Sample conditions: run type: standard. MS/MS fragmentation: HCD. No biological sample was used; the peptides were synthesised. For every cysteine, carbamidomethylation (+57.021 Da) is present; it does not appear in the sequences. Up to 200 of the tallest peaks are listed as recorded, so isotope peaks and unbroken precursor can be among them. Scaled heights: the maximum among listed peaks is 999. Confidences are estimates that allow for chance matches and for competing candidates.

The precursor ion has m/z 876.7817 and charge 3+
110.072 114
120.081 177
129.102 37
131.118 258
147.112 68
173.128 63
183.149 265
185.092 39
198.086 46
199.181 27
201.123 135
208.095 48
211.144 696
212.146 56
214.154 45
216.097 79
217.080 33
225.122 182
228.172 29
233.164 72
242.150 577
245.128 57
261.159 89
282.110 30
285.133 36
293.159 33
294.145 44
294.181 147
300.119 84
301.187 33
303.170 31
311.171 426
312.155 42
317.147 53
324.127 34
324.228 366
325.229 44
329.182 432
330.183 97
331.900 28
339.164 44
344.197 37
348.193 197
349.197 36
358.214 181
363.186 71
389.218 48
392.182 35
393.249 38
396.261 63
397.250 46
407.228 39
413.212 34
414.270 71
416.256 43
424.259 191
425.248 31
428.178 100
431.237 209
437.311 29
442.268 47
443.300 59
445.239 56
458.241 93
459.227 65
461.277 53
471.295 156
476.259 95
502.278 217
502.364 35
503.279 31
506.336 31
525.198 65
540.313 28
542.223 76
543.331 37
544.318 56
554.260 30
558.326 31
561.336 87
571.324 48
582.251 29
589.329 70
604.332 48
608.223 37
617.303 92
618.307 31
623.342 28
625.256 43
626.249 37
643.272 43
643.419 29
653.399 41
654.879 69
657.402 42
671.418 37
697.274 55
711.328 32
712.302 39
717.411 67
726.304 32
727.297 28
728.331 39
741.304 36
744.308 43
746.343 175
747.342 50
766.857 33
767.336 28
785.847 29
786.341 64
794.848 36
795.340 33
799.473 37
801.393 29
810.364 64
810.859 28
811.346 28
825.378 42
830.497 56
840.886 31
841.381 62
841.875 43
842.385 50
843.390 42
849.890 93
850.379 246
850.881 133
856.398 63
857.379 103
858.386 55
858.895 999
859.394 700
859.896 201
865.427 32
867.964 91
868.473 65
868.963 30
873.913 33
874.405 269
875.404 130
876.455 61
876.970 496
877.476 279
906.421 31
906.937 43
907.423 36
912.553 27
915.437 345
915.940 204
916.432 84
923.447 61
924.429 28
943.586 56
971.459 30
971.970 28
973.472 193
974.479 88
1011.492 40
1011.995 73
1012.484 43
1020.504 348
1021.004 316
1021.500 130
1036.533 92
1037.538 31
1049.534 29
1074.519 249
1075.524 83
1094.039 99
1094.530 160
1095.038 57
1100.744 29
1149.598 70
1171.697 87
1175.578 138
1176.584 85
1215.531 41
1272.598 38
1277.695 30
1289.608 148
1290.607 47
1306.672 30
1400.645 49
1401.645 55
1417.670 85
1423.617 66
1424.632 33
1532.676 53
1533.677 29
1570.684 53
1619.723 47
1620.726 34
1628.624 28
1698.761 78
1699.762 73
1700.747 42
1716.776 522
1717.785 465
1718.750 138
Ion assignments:
ion	m/z
y(1) +K	147.112
y(2) +F	294.181
y(3) +H	431.237
y(4) +A	502.278
y(5) +D	617.303
y(6) +E	746.343
y(7) +Q	874.405
y(8) +V	973.472
y(9) +T	1074.519
y(10) +T	1175.578
y(11) +N	1289.608
y(12) +Q	1417.670
y(13)^2 +D	766.857
y(14) +S	1619.723
y(14)^2	810.364
y(15) +P	1716.776
y(15)^2	858.895
y(16)^2 +L	915.437
y(18)^2 +PL	1020.504
y(19)^2 +F	1094.039
b(2) +LQ	242.150
b(3) +S	329.182
b(4) +L	442.268
b(5) +F	589.329
b(7) +PL	799.473
b(8) +L	912.553
y(1)-18	129.102
y(6)-18	728.331
y(7)-18	856.398
y(7)-17	857.379
y(11)-17	1272.598
y(12)-17	1400.645
y(15)-18	1698.761
y(15)-18^2	849.890
y(15)-17^2	850.379
y(16)-18^2	906.421
y(18)-18^2	1011.492
y(18)-17^2	1011.995
b(2)-17	225.122
b(3)-18	311.171
b(3)-17	312.155
b(4)-18	424.259
b(5)-18	571.324
a(2)	214.154
a(3)	301.187
a(4)	414.270
a(5)	561.336
SL-28 internal	173.128
PL-28 internal	183.149
PS internal	185.092
QS-18 internal	198.086
SL internal	201.123
PL internal	211.144
QS internal	216.097
LF-28 internal	233.164
FP internal	245.128
LF internal	261.159
PSD-18 internal	282.110
HF internal	285.133
PSD internal	300.119
NTT internal	317.147
DAH internal	324.127
PLL internal	324.228
SLF-18 internal	330.183
SLF internal	348.193
LFP internal	358.214
PSDQ internal	428.178
LFPL internal	471.295
PSDQN internal	542.223
PLLPSD internal	623.342
PSDQNT internal	643.272
imm H	110.072
imm F	120.081
PL internal+i	212.146
PLL internal+i	325.229
SLF internal+i	349.197
y(4)+i	503.279
y(5)+i	618.307
y(6)+i	747.342
y(14)^2+i	810.859
y(15)-17^2+i	850.881
y(7)-17+i	858.386
y(15)^2+i	859.394
y(15)^2+2i	859.896
y(7)+i	875.404
y(16)^2+i	915.940
y(8)+i	974.479
y(18)^2+i	1021.004
y(18)^2+2i	1021.500
y(9)+i	1075.524
y(10)+i	1176.584
y(11)+i	1290.607
y(12)-17+i	1401.645
y(14)+i	1620.726
y(15)-18+i	1699.762
y(15)+i	1717.785
Candidate: LQSLFPLLPSDQNTTVQEDAHFK - almost certain
Mods: none; Matched intensity: 71%; Order not fixed by the main ion series: L1-Q2, P6-L7